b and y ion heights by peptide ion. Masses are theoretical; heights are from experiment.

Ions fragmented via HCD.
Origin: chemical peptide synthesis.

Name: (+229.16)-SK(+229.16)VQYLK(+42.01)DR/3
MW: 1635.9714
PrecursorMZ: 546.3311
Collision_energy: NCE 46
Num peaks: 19
175.119 100 y1
290.146 9 y2
317.202 14 b1
337.734 17 b2++
387.268 28 b3++
451.297 88 b4++
460.251 12 y3
532.829 33 b5++
573.336 12 y4
589.371 10 b6++
660.896 2 y8++
674.460 3 b2
731.937 5 b8++
736.399 16 y5
773.529 2 b3
864.457 11 y6
901.587 6 b4
963.526 9 y7
1064.651 2 b5

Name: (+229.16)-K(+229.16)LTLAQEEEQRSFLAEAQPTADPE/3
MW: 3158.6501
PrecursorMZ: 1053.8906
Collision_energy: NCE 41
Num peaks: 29
148.060 4 y1
245.113 100 y2
350.760 5 b2++
360.140 8 y3
401.284 10 b3++
457.826 4 b4++
493.344 5 b5++
557.373 8 b6++
587.428 28 b1
621.895 8 b7++
629.278 5 y6
686.416 6 b8++
700.512 9 b2
750.937 9 b9++
801.560 10 b3
814.967 5 b10++
893.017 5 b11++
914.644 8 b4
936.533 3 b12++
985.681 4 b5
1010.067 5 b13++
1066.609 6 b14++
1102.128 5 b15++
1113.740 5 b6
1166.649 19 b16++
1242.782 4 b7
1266.197 4 b18++
1371.825 3 b8
1500.867 3 b9

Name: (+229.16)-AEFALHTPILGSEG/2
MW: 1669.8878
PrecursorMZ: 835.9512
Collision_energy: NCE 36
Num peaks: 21
205.082 1 y2
292.114 3 y3
301.207 3 b1
349.135 2 y4
430.250 13 b2
462.219 9 y5
500.277 61 b7++
548.803 24 b8++
577.318 17 b3
605.345 18 b9++
648.355 63 b4
661.887 4 b10++
672.356 14 y7
690.398 3 b11++
733.914 1 b12++
761.440 100 b5
773.404 2 y8
798.435 1 b13++
898.498 27 b6
910.463 1 y9
999.546 14 b7

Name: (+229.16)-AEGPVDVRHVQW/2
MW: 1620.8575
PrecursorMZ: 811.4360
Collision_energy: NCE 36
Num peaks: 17
301.207 15 b1
430.250 19 b2
487.271 12 b3
527.298 8 b8++
569.283 4 y4
595.828 9 b9++
645.362 8 b10++
683.393 9 b5
709.391 12 b11++
725.384 5 y5
798.419 83 b6
824.453 100 y6
939.480 5 y7
1053.589 5 b8
1135.601 10 y9
1192.622 22 y10
1321.665 10 y11